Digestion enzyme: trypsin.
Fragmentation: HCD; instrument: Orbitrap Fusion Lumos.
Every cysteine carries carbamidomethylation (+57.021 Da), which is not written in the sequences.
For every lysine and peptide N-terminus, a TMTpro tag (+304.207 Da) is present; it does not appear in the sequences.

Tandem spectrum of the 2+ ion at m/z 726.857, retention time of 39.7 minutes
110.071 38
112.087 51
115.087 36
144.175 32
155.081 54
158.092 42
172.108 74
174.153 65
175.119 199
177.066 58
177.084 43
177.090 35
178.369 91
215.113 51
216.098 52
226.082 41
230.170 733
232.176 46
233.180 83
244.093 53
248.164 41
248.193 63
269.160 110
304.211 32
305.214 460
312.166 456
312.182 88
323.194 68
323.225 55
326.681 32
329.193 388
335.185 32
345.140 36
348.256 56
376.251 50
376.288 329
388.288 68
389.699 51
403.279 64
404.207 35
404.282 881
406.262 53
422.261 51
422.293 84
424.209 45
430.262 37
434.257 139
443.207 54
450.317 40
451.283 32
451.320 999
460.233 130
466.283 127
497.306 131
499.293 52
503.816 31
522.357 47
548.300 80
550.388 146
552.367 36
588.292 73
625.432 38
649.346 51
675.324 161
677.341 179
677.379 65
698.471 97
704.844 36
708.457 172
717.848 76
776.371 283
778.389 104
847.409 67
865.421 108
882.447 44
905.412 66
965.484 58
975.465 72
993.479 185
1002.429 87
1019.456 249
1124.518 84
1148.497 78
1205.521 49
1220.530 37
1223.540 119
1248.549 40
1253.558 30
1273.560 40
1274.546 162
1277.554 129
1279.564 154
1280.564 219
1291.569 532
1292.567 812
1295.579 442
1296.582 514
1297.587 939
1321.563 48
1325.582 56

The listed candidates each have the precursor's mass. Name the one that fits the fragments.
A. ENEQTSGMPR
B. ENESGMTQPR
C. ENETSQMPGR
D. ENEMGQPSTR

Choose C, ENETSQMPGR.

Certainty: very high, 99%
Peaks accounted for: {"immonium R-NH3": 112.087, "y1-NH3": 158.092, "y1": 175.119, "y2-NH3": 215.113, "intact tag": 305.214, "y3-NH3": 312.166, "y3": 329.193, "int NET": 345.140, "a1": 406.262, "b1": 434.257, "y4-NH3": 443.207, "y4": 460.233, "b2": 548.300, "y5": 588.292, "a3": 649.346, "y6": 675.324, "b3": 677.341, "precursor-H2O^2": 717.848, "y7": 776.371, "b4": 778.389, "b5-H2O": 847.409, "b5": 865.421, "y8": 905.412, "a6": 965.484, "b6-H2O": 975.465, "b6": 993.479, "y9-NH3": 1002.429, "y9": 1019.456, "b7": 1124.518}